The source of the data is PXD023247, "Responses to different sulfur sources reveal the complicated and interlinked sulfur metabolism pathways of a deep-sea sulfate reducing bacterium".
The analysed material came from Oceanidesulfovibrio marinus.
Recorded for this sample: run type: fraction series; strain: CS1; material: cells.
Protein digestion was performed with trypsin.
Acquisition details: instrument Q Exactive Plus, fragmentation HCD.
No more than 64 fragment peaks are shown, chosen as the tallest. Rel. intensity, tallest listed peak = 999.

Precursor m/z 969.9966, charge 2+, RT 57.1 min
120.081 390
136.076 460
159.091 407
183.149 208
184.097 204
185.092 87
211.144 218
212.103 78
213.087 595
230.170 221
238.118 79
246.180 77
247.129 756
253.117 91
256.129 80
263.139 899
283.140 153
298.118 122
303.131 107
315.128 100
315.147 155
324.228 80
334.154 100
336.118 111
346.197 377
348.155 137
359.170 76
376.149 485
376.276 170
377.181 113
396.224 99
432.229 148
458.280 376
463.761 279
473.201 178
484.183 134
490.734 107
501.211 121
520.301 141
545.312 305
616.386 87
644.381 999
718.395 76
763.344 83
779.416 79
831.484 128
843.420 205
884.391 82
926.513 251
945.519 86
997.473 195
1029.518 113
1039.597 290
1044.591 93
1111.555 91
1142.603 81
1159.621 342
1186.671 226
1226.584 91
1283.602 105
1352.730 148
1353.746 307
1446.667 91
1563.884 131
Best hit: (+229.16)-SDLVPNALFWQGEAY
How sure: 99%
Competing matches: none in contention
Mods: a TMT 6/10/11-plex tag on the N-terminus | Backbone bonds with an ion: 7 of 14 | Taxon: Oceanidesulfovibrio marinus | Observed mass: 1937.979 Da | Specificity: one end was not made by the enzyme
Ions assigned: 120.081 -> imm(F); 136.076 -> imm(Y); 159.091 -> imm(W); 230.170 -> intact tag; 253.117 -> y2; 283.140 -> int. PNA; 315.128 -> int. QGE; 396.224 -> int. PNAL; 432.229 -> b2; 501.211 -> int. WQGE; 545.312 -> b3; 616.386 -> a4; 644.381 -> b4; 926.513 -> b7; 1039.597 -> b8; 1186.671 -> b9